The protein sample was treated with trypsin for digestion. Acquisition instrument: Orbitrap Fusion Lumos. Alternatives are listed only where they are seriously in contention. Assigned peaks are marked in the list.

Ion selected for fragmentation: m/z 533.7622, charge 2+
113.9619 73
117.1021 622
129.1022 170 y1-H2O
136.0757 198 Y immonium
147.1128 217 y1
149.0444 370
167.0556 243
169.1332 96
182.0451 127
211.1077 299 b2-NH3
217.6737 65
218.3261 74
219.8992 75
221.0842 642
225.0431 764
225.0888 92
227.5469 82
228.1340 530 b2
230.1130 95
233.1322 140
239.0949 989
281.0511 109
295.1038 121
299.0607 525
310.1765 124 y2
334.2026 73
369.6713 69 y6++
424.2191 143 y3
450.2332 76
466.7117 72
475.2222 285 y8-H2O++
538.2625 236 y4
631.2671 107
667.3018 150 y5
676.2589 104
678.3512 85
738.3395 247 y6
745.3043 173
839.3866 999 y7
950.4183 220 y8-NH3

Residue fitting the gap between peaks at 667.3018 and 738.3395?
Difference 71.0377, in line with alanine (A) (residue mass 71.0371).

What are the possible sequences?
VQTAENNYK (confidence 99%)

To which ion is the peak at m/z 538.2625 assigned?
The peak at m/z 538.2625 is the ion y4, which here means the last 4 residues (NNYK), charge 1+.